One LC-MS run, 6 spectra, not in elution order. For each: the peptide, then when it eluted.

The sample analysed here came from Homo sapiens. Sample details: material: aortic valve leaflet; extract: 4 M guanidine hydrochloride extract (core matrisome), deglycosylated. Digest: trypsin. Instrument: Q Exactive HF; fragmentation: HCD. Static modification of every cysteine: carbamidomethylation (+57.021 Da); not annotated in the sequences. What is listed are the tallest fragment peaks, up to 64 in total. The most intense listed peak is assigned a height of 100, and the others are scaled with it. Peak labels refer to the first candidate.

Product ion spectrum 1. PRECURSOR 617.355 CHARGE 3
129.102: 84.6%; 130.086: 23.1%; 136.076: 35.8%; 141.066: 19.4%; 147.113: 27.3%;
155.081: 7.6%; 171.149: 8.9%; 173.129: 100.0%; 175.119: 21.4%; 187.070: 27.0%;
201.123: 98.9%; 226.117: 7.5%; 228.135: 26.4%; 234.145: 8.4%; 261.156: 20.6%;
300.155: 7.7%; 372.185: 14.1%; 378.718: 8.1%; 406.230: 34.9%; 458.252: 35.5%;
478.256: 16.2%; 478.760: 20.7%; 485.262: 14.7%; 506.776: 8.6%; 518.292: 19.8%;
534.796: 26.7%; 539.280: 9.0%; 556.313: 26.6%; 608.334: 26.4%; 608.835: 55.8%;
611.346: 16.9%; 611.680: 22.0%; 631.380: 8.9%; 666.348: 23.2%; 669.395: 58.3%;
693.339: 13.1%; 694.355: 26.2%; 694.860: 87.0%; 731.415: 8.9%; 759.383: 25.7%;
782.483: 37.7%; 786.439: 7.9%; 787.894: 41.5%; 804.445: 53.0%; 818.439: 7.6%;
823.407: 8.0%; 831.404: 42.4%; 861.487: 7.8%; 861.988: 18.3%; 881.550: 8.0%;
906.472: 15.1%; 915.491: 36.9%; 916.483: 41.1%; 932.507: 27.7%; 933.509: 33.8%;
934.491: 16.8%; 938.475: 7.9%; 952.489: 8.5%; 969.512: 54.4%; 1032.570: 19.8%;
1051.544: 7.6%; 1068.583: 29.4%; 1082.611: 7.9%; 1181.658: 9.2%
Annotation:
ion	m/z
y1-18	129.10
b6	669.40
y9	969.51
b7	782.48
y10	1068.58
y1	147.11
y10(2+)	534.80
b5	556.31
y1-17	130.09
prec-17(3+)	611.68
y2	261.16
y4	518.29
prec-18(3+)	611.35
y9(2+)	485.26
y3-18	372.19
y11	1181.66
b5-17	539.28
y5	631.38
y9-17	952.49
b8	881.55
b11	1082.61
b15-18(2+)	786.44
y16(2+)	861.49
int(GLE)	300.16
y10-17	1051.54
Sequence: KGLEQLLVGGSHLKENK - 99%
Eluted at 37.8 min

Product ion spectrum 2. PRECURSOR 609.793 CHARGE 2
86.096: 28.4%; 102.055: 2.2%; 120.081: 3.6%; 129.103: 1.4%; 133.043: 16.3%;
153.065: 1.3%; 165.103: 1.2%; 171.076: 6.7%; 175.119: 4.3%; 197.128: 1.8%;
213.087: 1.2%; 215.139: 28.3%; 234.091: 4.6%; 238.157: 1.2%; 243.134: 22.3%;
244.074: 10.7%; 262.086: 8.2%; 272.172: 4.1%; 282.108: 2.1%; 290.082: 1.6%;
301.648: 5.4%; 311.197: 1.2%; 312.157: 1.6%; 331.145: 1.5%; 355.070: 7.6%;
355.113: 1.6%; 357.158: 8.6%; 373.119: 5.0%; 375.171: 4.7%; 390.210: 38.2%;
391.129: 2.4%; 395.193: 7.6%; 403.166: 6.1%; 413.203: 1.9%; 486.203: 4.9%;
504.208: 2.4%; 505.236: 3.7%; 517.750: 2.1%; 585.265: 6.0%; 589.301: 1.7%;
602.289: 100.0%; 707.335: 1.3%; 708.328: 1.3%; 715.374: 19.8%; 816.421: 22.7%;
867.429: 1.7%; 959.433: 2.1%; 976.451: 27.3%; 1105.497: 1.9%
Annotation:
ion	m/z
y6	602.29
y4	390.21
imm(L/I)	86.10
a2	215.14
y9	976.45
y8	816.42
b2	243.13
y7	715.37
imm(C(cam))	133.04
int(CT-18)	244.07
int(CT)	262.09
b3	403.17
y6-17	585.27
y6(2+)	301.65
int(ECT-18)	373.12
b4-18	486.20
a3	375.17
int(CT-28)	234.09
y1	175.12
y5	505.24
int(ECT)	391.13
b4	504.21
imm(E)	102.06
y9-17	959.43
y10	1105.50
int(EC)	290.08
int(PD)	213.09
Sequence: LECTLPDGTGR - 99%
Eluted at 28.0 min

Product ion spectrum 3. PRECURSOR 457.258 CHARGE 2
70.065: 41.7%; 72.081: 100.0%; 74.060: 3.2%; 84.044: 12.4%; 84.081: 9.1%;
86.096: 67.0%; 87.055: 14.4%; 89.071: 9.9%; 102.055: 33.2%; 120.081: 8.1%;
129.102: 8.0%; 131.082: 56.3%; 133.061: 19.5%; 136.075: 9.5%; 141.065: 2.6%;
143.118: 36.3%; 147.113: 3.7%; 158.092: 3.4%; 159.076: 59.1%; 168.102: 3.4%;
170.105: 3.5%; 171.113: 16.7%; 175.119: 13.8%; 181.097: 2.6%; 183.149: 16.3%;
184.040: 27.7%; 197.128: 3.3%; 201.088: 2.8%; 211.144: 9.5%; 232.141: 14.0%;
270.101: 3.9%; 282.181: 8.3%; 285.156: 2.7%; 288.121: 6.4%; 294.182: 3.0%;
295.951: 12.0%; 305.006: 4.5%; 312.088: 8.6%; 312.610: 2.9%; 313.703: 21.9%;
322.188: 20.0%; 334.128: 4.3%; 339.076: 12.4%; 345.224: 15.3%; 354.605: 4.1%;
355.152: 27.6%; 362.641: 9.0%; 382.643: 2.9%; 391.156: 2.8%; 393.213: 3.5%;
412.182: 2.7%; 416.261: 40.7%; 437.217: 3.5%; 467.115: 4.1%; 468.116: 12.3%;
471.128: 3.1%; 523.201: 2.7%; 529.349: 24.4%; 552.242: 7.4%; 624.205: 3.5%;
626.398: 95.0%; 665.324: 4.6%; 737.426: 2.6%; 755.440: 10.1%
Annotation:
ion	m/z
y6	626.40
imm(L/I)	86.10
b2	159.08
a2	131.08
imm(P)	70.07
y4	416.26
int(LG-28)	143.12
imm(E)	102.06
y5	529.35
y6(2+)	313.70
int(LG)	171.11
int(PL-28)	183.15
y3	345.22
y2	232.14
y1	175.12
imm(E-18)	84.04
y7	755.44
int(PL)	211.14
int(PLA)	282.18
b3	288.12
y1-17	158.09
int(AE)	201.09
b2-18	141.07
y7-18	737.43
Sequence: SAEPLALGR - 99%
Eluted at 30.8 min

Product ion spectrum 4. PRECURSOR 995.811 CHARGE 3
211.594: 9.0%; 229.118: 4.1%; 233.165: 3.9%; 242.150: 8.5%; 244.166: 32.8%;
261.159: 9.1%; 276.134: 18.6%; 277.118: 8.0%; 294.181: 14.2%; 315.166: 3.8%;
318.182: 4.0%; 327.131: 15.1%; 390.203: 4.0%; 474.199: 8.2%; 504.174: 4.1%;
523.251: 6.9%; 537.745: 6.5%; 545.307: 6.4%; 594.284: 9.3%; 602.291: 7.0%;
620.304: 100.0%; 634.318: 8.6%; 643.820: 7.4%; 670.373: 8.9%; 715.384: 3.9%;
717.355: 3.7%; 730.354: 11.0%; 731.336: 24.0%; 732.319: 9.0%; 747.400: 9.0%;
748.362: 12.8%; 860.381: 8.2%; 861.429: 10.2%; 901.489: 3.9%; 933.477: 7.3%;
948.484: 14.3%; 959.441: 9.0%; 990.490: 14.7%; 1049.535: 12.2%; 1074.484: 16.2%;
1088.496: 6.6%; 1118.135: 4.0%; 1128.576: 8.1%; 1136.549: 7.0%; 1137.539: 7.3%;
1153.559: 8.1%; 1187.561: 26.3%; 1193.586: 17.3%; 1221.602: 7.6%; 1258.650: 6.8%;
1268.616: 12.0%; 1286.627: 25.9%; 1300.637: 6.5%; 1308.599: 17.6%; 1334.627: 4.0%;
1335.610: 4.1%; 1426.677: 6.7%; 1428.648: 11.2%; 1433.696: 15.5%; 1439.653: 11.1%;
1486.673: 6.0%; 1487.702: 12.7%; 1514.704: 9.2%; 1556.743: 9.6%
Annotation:
ion	m/z
y5	620.30
b10	1187.56
b11	1286.63
y6-17	731.34
y12	1308.60
y11	1193.59
b9	1074.48
b12	1433.70
int(PND)	327.13
y8	948.48
y2	294.18
y6	748.36
y9	1049.54
b11-18	1268.62
y13	1439.65
y6-18	730.35
b10(2+)	594.28
int(FL)	261.16
b8	959.44
int(IQ)	242.15
b7	860.38
int(PNDF)	474.20
b11(2+)	643.82
y5-18	602.29
y10	1136.55
y4	523.25
b9(2+)	537.75
int(ID)	229.12
b4	504.17
int(FL-28)	233.17
b12(2+)	717.36
Sequence: VDCEIDKVDLVFLMDGSTSIQPNDFK - 99%
Eluted at 82.7 min

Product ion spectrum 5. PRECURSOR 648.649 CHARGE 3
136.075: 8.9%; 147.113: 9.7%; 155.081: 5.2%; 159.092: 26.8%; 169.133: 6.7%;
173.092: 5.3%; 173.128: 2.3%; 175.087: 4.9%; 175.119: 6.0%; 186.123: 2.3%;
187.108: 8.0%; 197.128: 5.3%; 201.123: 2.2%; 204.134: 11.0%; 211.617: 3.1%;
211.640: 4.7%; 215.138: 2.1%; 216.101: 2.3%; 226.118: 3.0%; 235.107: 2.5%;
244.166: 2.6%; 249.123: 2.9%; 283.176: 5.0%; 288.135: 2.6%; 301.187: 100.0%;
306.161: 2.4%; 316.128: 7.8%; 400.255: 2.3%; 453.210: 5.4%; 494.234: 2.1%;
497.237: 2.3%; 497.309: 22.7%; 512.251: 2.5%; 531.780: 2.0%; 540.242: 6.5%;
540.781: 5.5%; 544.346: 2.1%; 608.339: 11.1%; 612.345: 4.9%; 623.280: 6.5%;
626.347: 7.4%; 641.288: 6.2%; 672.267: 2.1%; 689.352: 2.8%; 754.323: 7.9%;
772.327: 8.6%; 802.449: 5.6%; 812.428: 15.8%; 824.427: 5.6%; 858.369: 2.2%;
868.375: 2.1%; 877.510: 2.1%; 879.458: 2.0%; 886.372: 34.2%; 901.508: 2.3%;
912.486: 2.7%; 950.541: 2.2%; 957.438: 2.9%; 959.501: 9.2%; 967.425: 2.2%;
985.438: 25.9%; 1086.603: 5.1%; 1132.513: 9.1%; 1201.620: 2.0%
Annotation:
ion	m/z
y3	301.19
b8	886.37
imm(W)	159.09
b9	985.44
y5	497.31
y7	812.43
y6-18	608.34
y2	204.13
y1	147.11
y8	959.50
b10	1132.51
b7	772.33
a2	187.11
b7-18	754.32
int(WE)	316.13
y6	626.35
int(PV-28)	169.13
b6-18	623.28
b5	540.24
b6	641.29
b4	453.21
int(PV)	197.13
int(PG)	155.08
y3-18	283.18
int(WE-28)	288.14
int(WEPV)	512.25
int(VT-28)	173.13
y4	400.26
y2-18	186.12
b9-18	967.43
int(VT)	201.12
Sequence: DVTHSTMNVFWEPVPGK - 99%
Eluted at 68.3 min

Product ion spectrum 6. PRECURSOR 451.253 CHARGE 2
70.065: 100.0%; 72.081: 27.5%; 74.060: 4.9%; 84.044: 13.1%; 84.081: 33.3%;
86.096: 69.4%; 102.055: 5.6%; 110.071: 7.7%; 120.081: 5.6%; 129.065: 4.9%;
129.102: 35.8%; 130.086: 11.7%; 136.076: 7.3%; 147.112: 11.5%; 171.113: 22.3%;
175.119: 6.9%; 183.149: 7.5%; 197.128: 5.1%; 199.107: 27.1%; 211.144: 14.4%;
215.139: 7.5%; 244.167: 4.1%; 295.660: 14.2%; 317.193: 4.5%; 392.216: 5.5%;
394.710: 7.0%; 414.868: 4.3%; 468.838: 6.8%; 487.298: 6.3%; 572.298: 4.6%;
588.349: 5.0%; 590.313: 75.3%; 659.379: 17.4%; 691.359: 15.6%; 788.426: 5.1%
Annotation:
ion	m/z
imm(P)	70.07
y6	590.31
imm(L/I)	86.10
y1-18	129.10
imm(K-17)	84.08
int(PT)	199.11
int(PT-28)	171.11
y7	691.36
b2	211.14
y6(2+)	295.66
y1-17	130.09
y1	147.11
a2	183.15
y8(2+)	394.71
y4	392.22
imm(T)	74.06
y6-18	572.30
Sequence: LPTPTGSTK - 99%
Eluted at 13.5 min